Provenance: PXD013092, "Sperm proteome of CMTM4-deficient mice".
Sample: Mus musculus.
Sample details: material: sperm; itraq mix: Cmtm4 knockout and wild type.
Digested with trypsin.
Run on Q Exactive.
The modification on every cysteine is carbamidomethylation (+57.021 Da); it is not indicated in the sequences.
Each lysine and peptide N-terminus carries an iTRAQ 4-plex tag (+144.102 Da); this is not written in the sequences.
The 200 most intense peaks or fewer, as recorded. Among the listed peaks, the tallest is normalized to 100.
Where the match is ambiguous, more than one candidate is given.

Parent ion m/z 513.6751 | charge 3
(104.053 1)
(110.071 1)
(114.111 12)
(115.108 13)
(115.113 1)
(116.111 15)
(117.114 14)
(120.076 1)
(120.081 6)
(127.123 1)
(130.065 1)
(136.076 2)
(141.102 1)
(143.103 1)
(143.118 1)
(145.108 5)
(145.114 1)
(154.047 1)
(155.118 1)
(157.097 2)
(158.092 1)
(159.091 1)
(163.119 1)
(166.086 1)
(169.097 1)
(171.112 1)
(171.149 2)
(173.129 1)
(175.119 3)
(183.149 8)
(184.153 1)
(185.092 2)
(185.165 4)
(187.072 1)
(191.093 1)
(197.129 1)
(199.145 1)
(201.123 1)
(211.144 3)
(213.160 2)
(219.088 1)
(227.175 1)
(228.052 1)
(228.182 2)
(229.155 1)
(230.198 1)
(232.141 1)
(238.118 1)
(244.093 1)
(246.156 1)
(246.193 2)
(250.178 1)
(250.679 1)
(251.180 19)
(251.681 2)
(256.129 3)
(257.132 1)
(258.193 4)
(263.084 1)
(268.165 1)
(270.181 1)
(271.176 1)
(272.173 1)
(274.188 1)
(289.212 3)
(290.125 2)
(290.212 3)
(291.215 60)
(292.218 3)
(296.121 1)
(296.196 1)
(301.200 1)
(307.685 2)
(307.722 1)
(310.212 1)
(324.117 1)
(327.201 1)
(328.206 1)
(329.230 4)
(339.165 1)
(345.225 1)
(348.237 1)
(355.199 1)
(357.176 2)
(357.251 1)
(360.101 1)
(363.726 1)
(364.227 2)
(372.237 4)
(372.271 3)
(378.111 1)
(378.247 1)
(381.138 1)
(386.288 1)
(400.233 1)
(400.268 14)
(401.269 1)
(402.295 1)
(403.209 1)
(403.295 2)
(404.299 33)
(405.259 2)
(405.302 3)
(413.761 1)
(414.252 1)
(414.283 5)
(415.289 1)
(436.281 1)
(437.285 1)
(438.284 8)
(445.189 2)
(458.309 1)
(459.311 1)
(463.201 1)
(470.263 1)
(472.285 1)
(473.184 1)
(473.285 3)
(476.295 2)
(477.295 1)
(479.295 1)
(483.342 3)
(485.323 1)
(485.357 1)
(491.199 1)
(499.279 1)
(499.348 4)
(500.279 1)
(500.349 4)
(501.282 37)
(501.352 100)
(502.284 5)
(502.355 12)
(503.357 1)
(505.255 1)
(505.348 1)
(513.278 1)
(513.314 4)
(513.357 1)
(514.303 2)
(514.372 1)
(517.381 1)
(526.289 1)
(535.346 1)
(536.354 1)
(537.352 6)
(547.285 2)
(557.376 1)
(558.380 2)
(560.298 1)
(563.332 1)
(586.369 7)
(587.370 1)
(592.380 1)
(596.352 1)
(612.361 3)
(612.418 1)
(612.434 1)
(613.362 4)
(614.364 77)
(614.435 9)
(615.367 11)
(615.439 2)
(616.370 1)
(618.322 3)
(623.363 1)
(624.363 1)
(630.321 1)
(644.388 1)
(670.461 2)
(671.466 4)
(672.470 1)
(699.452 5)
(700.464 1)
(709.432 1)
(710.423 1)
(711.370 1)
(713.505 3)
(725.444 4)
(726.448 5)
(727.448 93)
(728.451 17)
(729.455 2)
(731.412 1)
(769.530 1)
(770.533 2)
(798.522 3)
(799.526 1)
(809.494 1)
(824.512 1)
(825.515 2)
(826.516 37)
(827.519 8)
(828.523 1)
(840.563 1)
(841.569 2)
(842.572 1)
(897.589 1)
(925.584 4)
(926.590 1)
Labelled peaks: y3 = 501.352; b5 = 727.448; b4 = 614.364; y1 = 291.215; b6 = 826.516; b3 = 501.282; y2 = 404.299; y3++ = 251.180; b5 iso1 = 728.451; tag reporter = 116.111; tag reporter = 117.114; tag reporter = 115.108; tag reporter = 114.111; y3 iso1 = 502.355; b4 iso1 = 615.367; y4 = 614.435; b6 iso1 = 827.519; int. IP-CO = 183.149; a4 = 586.369; b3 iso1 = 502.284; tag ion = 145.108; a5 = 699.452; b7 = 925.584; b1 = 258.193; int. LV-CO = 185.165; b2 = 372.237; a3 = 473.285; y1 iso1 = 292.218; y2 iso1 = 405.302; a6 = 798.522; int. IP = 211.144; y5 = 713.505; y3-H2O = 483.342; b5 iso2 = 729.455; y3++ iso1 = 251.681; int. VV-CO = 171.149; int. LV = 213.160; y4 iso1 = 615.439; int. NEL = 357.176; a1 = 230.198; int. VV = 199.145; y3 iso2 = 503.357; a4 iso1 = 587.370; b4 iso2 = 616.370; a7 = 897.589; y4++ = 307.722; b6 iso2 = 828.523; tag reporter = 115.113; b7 iso1 = 926.590; b5-NH3 = 710.423; b4-H2O = 596.352; y1-NH3 = 274.188; b5-H2O = 709.432; y2-H2O = 386.288; a6 iso1 = 799.526; int. NELL = 470.263; int. NE = 244.093; int. IP-CO iso1 = 184.153; int. LL = 227.175; b6-NH3 = 809.494; int. VIP = 310.212; int. NEL-H2O = 339.165
Peptide: LNELLVVIPLK
Certainty: very high, 99%
PTMs: only the fixed ones | Chemical formula: C68[13C]6H131N15[15N]2O17 | Calculated mass: 1538.0051 Da | Intensity explained: 76% | Bond coverage: 10 of 10 | Organism: Mus musculus | Precursor neutral mass: 1538.003 Da | Order taken from the database: none